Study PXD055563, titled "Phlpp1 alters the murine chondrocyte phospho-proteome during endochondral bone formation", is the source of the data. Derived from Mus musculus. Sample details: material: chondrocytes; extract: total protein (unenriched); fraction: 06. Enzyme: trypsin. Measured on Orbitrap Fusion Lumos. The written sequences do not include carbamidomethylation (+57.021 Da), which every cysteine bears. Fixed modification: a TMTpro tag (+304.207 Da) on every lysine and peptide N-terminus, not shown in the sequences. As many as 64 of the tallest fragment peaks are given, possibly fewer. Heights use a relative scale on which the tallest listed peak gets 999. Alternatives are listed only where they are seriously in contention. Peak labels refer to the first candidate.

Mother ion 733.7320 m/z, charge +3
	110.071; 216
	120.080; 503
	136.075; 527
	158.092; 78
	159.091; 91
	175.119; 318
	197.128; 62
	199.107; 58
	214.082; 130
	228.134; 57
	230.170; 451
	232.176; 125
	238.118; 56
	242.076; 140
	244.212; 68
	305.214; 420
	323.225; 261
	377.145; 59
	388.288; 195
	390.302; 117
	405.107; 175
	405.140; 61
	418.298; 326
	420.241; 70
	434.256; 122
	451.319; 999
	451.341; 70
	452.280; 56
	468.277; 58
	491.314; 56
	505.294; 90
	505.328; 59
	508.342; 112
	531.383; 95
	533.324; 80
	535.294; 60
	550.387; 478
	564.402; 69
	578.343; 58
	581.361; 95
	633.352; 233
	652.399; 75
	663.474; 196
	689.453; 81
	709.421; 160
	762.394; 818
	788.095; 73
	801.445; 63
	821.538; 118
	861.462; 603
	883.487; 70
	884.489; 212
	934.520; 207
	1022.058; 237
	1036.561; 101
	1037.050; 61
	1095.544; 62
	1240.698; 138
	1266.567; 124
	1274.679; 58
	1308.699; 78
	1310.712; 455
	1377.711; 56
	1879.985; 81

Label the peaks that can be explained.
451.319 → y1
550.387 → y2
663.474 → y3
821.538 → y5
434.256 → b1
505.294 → b2
633.352 → b3
762.394 → b4
861.462 → b5
405.107 → int. CED
305.214 → tag ion

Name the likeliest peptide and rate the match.
* EAQEVCEDLSALVK | firm, 99%